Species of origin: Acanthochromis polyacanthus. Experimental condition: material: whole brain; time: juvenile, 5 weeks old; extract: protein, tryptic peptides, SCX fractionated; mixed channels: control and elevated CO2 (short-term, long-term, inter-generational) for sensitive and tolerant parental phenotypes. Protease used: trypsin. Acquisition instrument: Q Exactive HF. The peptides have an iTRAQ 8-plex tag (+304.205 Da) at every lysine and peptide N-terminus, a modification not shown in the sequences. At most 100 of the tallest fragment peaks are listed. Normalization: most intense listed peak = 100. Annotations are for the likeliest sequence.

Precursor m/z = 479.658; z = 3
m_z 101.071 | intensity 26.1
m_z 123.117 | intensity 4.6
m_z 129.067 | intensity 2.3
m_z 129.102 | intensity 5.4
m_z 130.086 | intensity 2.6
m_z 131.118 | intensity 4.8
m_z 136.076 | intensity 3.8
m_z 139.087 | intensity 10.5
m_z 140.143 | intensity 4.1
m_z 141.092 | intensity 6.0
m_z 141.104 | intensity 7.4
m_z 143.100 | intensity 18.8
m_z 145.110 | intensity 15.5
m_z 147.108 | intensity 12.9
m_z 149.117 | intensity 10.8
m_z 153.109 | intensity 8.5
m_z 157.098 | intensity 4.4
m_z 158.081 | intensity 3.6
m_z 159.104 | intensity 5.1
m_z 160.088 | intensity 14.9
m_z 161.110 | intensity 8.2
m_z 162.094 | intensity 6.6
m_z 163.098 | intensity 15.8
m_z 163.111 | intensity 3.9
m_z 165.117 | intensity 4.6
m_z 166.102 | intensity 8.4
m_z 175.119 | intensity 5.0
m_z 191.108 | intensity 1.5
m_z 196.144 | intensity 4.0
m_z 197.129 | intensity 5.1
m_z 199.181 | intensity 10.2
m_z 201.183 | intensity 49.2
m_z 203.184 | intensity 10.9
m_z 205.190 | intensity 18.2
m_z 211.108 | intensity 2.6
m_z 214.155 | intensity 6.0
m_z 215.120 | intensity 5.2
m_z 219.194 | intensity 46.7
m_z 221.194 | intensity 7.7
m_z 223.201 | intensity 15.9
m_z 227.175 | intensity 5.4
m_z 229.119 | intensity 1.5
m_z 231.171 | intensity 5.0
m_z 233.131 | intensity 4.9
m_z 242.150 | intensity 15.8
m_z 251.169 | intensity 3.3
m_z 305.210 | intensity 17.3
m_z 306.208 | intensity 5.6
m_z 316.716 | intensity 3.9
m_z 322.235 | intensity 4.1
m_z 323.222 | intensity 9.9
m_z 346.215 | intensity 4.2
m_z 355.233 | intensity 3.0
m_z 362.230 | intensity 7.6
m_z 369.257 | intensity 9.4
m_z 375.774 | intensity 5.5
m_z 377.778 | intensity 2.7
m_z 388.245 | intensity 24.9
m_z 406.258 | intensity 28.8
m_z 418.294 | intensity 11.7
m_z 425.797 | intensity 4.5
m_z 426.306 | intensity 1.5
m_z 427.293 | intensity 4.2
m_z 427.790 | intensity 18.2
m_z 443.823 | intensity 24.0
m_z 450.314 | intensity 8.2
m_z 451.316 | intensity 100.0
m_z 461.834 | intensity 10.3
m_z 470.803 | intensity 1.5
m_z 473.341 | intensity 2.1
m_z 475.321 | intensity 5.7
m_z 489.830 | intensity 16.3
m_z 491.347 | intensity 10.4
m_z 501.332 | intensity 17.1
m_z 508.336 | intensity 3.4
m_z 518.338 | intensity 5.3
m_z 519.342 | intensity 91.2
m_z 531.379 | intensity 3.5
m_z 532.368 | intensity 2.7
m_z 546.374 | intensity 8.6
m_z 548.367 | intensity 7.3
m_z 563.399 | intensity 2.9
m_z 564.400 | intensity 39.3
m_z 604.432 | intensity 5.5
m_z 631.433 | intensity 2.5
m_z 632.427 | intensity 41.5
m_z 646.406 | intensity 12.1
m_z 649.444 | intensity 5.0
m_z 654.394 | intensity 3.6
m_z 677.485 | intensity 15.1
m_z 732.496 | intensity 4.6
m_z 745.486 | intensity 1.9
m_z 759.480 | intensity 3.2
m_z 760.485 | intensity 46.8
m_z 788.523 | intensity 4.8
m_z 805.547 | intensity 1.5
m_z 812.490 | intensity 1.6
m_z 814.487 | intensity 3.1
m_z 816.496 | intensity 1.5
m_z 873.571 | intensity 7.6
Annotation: 451.316 -> y1 +K, 564.400 -> y2 +L, 677.485 -> y3 +L, 805.547 -> y4 +Q, 406.258 -> b1 +T, 519.342 -> b2 +L, 632.427 -> b3 +L, 760.485 -> b4 +Q, 873.571 -> b5 +L, 788.523 -> y4-NH3, 501.332 -> b2-H2O, 491.347 -> a2, 604.432 -> a3, 355.233 -> int. LLQ, 101.071 -> imm Q, 305.210 -> tag ion
Proposed sequence: TLLQLLK
Certainty: probable, 95%
Other possibilities: none
Formula: C53[13C]14H121N15[15N]2O16
Bond coverage: 6 of 6
Observed mass: 1435.952 Da